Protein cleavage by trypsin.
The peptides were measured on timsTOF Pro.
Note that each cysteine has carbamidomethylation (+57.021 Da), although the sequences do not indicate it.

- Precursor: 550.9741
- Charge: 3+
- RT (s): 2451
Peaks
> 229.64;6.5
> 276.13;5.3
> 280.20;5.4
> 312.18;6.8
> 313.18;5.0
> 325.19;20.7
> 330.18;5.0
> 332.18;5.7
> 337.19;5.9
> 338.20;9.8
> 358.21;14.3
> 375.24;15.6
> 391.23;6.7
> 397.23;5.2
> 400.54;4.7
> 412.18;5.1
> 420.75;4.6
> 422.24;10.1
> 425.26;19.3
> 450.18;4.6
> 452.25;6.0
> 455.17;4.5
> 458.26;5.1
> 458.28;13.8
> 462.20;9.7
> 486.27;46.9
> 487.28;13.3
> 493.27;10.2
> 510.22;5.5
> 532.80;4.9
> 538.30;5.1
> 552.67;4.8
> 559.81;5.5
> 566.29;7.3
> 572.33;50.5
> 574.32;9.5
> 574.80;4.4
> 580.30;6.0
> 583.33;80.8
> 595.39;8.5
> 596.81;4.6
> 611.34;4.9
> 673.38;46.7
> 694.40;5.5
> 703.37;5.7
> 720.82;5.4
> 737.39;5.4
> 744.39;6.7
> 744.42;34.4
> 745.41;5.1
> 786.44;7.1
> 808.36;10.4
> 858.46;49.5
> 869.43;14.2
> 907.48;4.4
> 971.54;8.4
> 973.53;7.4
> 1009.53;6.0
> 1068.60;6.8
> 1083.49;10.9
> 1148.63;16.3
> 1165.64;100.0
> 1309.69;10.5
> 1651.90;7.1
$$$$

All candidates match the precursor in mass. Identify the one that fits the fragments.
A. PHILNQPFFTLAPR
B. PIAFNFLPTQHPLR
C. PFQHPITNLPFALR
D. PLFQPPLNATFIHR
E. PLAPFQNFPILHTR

Which one? D, PLFQPPLNATFIHR. Matched ions (b and y): 0 for A, 0 for B, 0 for C, 13 for D and 0 for E.

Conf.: near certain
Assignments: 312.18 (y2); 425.26 (y3); 572.33 (y4); 673.38 (y5); 337.19 (y5²⁺); 744.42 (y6); 858.46 (y7); 971.54 (y8); 1068.60 (y9); 1165.64 (y10); 358.21 (b3); 486.27 (b4); 583.33 (b5); 1148.63 (y10-NH3); 574.32 (y10-H2O²⁺); 574.80 (y10-NH3²⁺); 566.29 (b5-NH3); 458.28 (a4); 325.19 (int(PLN)); 422.24 (int(PPLN)); 493.27 (int(PPLNA))